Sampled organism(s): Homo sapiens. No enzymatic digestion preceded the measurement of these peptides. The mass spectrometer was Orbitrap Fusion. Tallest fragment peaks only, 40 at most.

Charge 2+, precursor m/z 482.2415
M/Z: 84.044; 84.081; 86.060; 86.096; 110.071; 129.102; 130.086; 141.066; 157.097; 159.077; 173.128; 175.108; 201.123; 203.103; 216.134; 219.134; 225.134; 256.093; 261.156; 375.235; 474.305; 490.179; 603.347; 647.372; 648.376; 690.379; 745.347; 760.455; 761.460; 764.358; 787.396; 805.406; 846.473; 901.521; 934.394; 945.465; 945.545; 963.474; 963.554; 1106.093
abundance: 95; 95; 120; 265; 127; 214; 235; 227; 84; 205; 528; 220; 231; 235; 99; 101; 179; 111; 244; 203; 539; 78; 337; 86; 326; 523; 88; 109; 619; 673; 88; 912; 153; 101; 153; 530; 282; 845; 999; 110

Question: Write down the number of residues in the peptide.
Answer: A total of 9 residues.

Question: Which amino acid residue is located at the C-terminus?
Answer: Leucine or isoleucine, i.e. L/I.

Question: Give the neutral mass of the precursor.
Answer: The neutral mass is 962.468 Da, from (m/z − 1.00728) × 2.

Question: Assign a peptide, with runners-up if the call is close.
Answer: GTDSEVRSL
How sure: 99%
Close rivals: none

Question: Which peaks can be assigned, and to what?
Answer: 84.044 (Imm-E-H2O) | 86.096 (Imm-L/I) | 141.066 (b2-H2O) | 159.077 (b2) | 201.123 (y2-H2O) | 219.134 (y2) | 256.093 (b3-H2O) | 375.235 (y3) | 474.305 (y4) | 490.179 (b5) | 603.347 (y5) | 690.379 (y6) | 745.347 (b7) | 787.396 (y7-H2O) | 805.406 (y7) | 963.474 (prec)